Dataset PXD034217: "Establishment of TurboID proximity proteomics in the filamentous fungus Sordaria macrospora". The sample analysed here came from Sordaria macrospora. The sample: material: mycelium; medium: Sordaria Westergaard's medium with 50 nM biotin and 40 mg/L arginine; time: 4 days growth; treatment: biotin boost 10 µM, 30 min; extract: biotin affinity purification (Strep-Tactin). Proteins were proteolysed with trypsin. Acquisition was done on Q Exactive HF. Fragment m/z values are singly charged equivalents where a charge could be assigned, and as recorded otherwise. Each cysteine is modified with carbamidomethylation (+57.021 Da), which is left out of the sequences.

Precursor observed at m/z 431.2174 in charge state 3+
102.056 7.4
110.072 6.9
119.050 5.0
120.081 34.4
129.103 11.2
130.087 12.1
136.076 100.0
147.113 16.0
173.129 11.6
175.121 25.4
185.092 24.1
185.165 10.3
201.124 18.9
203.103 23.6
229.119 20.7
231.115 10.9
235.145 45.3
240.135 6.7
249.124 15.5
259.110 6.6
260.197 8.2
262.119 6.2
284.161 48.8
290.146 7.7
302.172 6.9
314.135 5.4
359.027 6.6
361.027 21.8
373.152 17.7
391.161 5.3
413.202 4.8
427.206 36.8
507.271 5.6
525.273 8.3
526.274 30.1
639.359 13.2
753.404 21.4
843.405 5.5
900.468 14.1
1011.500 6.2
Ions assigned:
- 175.121: y1 +R
- 290.146: y2 +D
- 427.206: y3 +H
- 526.274: y4 +V
- 639.359: y5 +L
- 753.404: y6 +N
- 900.468: y7 +F
- 1011.500: y8-H2O
- 235.145: a2
- 201.124: int VE-CO
- 229.119: int VE
- 262.119: int FN
- 373.152: int EFN-H2O
- 391.161: int EFN
- 102.056: immonium E
- 110.072: immonium H
- 120.081: immonium F
- 136.076: immonium Y
Call: YVEFNLVHDR
Confidence: confident, 99%
Calculated mass: 1290.6357 Da; Precursor error: -4.1 ppm; Intensity explained: 60%; Bonds covered: 7 of 9; Protein match: coproporphyrinogen oxidase (SMACR_02306, A0A8S8ZYG4); Protein positions: 348-357; Measured neutral mass: 1290.630 Da; Order not fixed by the main ion series: Y1-E3